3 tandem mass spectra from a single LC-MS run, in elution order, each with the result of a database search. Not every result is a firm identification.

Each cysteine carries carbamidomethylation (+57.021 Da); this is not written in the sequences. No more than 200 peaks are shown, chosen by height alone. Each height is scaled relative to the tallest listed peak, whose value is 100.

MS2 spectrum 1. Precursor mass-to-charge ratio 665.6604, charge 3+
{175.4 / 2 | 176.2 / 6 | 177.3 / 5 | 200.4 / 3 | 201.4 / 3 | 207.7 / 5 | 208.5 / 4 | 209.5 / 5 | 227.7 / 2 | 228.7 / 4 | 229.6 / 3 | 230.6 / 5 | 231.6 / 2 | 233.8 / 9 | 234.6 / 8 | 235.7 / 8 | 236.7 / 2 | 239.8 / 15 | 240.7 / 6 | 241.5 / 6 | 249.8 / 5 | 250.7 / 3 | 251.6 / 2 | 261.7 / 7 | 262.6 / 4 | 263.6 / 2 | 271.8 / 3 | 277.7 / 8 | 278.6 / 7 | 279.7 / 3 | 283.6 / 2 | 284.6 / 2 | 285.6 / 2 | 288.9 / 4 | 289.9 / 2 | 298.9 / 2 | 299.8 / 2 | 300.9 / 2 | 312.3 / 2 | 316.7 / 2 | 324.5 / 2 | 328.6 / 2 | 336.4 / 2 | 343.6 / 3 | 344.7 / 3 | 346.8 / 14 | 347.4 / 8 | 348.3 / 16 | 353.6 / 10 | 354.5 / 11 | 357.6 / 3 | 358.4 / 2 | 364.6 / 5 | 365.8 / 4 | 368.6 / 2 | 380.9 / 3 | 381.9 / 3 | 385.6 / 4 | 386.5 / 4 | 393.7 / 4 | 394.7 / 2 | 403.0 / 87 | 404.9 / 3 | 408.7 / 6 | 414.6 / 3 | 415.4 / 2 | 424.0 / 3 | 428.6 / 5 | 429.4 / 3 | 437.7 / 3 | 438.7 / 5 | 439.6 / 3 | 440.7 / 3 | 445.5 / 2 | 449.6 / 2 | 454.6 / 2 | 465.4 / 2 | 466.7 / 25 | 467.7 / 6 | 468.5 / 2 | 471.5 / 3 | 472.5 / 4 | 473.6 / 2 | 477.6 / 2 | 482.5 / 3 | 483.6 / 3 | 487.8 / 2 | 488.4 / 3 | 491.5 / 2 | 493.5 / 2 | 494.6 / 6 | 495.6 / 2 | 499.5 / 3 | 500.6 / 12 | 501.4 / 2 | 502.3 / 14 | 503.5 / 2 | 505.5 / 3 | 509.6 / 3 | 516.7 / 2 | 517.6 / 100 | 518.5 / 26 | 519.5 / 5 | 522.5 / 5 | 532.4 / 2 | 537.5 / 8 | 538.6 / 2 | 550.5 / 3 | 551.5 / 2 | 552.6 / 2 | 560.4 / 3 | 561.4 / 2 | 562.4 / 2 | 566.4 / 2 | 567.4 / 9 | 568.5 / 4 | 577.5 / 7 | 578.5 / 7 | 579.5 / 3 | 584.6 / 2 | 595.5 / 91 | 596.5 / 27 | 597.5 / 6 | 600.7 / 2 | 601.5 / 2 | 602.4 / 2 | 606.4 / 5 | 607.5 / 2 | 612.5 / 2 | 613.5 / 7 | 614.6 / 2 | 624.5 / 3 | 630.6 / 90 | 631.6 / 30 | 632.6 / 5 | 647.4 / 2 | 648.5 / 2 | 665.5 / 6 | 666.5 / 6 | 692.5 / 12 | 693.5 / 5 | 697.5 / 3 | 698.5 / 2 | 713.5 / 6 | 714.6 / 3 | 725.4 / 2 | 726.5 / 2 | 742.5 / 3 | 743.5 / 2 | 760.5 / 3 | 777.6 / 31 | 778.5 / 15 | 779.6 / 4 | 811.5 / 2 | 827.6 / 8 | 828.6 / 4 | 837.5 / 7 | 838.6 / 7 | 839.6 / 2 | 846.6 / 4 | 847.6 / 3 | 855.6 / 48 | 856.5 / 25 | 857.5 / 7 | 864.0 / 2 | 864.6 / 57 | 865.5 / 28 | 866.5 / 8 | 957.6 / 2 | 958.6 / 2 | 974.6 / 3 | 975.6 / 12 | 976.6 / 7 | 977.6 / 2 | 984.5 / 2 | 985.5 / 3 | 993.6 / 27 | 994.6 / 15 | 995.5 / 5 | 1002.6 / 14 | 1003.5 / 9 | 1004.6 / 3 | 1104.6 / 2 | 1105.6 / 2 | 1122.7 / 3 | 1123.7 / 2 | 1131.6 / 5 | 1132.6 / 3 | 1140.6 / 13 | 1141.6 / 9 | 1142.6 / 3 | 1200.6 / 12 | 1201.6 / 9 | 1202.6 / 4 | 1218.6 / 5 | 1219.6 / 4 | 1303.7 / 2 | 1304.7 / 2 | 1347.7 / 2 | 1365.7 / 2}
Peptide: THNLEPYFESFINN[+0.9840]LR (confidence 70%); else THNLEPYFESFIN[+0.9840]NLR (confidence 20%)
Positional isomers that this scan does not fully resolve.
Protein match: Keratin, type II cytoskeletal 1 (KRT1, P04264); Residues: 224-239
Ions assigned, taking the likeliest candidate: 233.8 = b4++, 346.8 = b6++, 517.6 = y4, 518.5 = y4 M+1, 567.4 = a5, 595.5 = b5, 596.5 = b5 M+1, 630.6 = y5, 631.6 = y5 M+1, 692.5 = b6, 693.5 = b6 M+1, 777.6 = y6, 778.5 = y6 M+1, 855.6 = b7, 856.5 = b7 M+1, 864.6 = y7, 865.5 = y7 M+1, 993.6 = y8, 994.6 = y8 M+1, 1002.6 = b8, 1003.5 = b8 M+1, 1131.6 = b9, 1132.6 = b9 M+1, 1140.6 = y9, 1141.6 = y9 M+1, 1200.6 = b10-H2O, 1201.6 = b10-H2O M+1, 1218.6 = b10, 1219.6 = b10 M+1, 1365.7 = b11

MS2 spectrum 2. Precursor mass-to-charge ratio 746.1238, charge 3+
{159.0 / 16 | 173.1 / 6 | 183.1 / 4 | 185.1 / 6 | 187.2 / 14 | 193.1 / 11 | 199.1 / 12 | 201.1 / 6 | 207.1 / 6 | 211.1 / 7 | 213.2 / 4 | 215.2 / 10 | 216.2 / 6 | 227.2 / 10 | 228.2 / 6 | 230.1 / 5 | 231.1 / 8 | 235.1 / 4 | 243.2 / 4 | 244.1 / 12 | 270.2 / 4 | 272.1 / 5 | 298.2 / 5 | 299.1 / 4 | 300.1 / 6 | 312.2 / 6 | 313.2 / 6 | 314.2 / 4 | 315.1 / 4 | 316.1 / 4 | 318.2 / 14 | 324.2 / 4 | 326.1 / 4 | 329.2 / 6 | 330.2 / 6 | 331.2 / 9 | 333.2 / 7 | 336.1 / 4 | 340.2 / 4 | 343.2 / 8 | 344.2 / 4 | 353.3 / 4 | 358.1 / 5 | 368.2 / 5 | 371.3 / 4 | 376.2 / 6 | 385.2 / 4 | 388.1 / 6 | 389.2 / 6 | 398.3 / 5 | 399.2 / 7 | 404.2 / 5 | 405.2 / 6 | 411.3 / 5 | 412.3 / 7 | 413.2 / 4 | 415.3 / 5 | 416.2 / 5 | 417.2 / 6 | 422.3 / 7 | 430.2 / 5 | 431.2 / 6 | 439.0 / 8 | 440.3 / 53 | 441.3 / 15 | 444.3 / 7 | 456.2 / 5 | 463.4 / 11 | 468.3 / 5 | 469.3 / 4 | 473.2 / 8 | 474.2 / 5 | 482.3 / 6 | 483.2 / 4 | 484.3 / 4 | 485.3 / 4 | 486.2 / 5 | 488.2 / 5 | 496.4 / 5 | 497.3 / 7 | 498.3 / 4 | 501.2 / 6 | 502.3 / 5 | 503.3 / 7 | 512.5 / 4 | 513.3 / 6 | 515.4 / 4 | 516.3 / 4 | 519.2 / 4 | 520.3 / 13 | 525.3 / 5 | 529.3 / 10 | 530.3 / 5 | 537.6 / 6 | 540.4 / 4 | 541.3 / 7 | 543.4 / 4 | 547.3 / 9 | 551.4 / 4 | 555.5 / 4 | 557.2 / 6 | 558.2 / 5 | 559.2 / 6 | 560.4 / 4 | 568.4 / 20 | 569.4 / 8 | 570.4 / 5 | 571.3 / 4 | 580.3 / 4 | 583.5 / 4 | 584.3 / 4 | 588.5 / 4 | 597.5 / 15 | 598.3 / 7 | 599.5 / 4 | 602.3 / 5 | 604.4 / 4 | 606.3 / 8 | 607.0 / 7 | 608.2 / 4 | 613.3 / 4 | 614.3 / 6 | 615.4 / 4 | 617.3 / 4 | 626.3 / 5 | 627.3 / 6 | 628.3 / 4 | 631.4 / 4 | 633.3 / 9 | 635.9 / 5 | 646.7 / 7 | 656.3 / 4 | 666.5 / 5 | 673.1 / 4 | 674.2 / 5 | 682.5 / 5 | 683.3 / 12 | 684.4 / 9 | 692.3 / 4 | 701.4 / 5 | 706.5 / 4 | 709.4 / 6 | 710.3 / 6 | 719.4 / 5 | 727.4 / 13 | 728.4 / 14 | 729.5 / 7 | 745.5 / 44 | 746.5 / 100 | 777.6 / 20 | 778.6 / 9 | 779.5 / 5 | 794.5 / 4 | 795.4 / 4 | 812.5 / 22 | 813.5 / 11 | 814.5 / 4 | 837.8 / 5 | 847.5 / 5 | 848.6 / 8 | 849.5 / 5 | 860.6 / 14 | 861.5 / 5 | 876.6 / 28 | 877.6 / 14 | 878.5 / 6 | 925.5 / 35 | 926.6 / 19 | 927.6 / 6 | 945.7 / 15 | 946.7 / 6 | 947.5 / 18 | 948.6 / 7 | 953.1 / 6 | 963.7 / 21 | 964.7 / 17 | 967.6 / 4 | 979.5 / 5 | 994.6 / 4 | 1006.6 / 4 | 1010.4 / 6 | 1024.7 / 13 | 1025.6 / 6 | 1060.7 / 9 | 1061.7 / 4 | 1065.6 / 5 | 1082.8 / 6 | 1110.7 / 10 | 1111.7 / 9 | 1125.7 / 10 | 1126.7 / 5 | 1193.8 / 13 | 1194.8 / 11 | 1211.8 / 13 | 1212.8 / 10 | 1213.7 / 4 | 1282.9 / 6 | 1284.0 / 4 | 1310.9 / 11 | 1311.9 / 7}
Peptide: LIIRPIAVSFTVLEDKPPVK selected as M+1 (confidence 99%)
Intensity explained: 29%; Bond coverage: 15 of 19; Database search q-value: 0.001; Protein match: Uncharacterized protein (Tb10.70.3940, Q38BP8); Residues: 763-782
Ions assigned: 227.2 = b2, 340.2 = b3, 343.2 = y3, 422.3 = y4-H2O, 439.0 = b8++, 440.3 = y4, 441.3 = y4 M+1, 496.4 = b4, 551.4 = y5-NH3, 568.4 = y5, 569.4 = y5 M+1, 683.3 = y6, 706.5 = b6, 777.6 = b7, 778.6 = b7 M+1, 794.5 = y7-H2O, 812.5 = y7, 813.5 = y7 M+1, 876.6 = b8, 877.6 = b8 M+1, 925.5 = y8, 926.6 = y8 M+1, 947.5 = b17++, 963.7 = b9, 1006.6 = y9-H2O, 1024.7 = y9, 1025.6 = y9 M+1, 1110.7 = b10, 1111.7 = b10 M+1, 1125.7 = y10, 1126.7 = y10 M+1, 1211.8 = b11, 1212.8 = b11 M+1, 1310.9 = b12, 1311.9 = b12 M+1

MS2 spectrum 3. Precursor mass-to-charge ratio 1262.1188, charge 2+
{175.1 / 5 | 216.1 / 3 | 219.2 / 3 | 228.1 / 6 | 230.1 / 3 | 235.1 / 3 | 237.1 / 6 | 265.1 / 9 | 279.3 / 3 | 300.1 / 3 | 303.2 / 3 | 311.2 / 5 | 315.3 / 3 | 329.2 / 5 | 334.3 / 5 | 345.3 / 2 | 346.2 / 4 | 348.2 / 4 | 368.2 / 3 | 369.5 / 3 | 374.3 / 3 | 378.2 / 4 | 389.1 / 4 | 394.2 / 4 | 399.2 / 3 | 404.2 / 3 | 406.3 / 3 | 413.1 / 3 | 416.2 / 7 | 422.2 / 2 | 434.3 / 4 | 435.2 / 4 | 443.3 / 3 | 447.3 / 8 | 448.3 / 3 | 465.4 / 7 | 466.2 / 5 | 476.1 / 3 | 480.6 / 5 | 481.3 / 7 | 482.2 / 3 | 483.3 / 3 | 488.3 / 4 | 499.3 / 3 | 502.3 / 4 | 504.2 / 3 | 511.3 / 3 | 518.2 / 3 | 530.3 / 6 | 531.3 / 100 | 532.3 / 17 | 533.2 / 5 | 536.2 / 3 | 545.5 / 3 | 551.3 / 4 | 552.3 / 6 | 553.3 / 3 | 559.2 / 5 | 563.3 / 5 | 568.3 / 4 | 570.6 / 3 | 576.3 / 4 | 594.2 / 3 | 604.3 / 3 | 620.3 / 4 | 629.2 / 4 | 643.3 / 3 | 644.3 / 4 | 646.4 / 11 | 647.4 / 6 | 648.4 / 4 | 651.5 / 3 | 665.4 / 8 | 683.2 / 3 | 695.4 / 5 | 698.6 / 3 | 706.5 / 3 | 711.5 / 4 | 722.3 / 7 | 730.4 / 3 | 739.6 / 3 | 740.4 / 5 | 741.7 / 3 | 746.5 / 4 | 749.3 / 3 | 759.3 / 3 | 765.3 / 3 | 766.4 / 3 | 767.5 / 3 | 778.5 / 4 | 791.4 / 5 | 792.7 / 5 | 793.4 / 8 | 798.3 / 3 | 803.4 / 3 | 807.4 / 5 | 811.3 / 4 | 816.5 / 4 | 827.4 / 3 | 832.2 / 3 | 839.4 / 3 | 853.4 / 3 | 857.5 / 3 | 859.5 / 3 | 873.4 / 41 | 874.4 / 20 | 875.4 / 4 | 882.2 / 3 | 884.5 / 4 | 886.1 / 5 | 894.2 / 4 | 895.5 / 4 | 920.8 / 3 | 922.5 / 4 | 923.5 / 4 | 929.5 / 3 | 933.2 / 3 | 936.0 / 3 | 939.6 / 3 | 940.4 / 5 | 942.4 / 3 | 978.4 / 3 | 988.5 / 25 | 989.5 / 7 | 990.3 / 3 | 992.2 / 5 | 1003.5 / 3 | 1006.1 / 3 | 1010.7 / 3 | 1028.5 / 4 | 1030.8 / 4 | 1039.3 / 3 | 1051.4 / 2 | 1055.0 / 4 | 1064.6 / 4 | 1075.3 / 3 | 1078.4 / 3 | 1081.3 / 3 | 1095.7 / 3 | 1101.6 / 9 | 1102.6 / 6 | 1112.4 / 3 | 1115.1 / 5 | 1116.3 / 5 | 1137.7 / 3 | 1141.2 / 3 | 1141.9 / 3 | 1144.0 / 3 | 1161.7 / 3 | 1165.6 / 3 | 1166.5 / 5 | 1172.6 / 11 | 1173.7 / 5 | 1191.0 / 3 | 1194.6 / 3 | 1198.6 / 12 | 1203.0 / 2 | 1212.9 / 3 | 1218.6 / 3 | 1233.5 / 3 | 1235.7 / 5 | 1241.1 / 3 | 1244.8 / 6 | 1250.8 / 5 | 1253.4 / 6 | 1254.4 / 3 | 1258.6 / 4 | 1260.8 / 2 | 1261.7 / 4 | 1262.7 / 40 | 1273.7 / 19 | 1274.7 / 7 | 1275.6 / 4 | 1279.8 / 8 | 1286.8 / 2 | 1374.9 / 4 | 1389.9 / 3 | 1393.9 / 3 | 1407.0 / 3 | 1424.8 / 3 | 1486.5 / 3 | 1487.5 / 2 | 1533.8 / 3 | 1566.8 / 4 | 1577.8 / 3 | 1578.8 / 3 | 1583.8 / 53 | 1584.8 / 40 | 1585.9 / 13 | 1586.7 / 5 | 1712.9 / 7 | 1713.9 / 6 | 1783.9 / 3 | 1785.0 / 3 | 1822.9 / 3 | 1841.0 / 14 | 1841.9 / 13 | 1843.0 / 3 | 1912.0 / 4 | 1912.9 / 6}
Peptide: TYLSFAGAEPNVTALN[+0.9840]GAVDPMQR (confidence 95%)
Intensity explained: 45%; Bond coverage: 18 of 23; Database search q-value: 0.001; Protein match: Uncharacterized protein (Tb11.47.0020, Q387C3); Residues: 234-257
Ions assigned: 237.1 = a2, 265.1 = b2, 303.2 = y2, 378.2 = b3, 416.2 = y3-H2O, 434.3 = y3, 447.3 = b4-H2O, 465.4 = b4, 531.3 = y4, 532.3 = y4 M+1, 646.4 = y5, 647.4 = y5 M+1, 665.4 = b6-H2O, 722.3 = b7-H2O, 740.4 = b7, 793.4 = b8-H2O, 816.5 = y7, 873.4 = y8, 874.4 = y8 M+1, 922.5 = b9-H2O, 988.5 = y9, 989.5 = y9 M+1, 1101.6 = y10, 1102.6 = y10 M+1, 1172.6 = y11, 1173.7 = y11 M+1, 1273.7 = y12, 1274.7 = y12 M+1, 1566.8 = y15-NH3, 1583.8 = y15, 1584.8 = y15 M+1, 1712.9 = y16, 1713.9 = y16 M+1, 1783.9 = y17, 1785.0 = y17 M+1, 1822.9 = y18-H2O, 1841.0 = y18, 1841.9 = y18 M+1, 1912.0 = y19

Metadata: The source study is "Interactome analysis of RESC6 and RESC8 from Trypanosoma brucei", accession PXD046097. Organism of origin: Trypanosoma brucei. Recorded for this sample: strain: procyclic form 29-13; material: mitochondrial extract; extract: streptavidin pulldown of biotinylated proteins; genotype: RESC6-TurboID, RESC14 RNAi. The peptides come from proteins digested with trypsin. The peptide ions were fragmented by HCD; the mass spectrometer was Orbitrap Fusion Lumos. Fragments were measured at unit resolution, so match them within 0.5 m/z.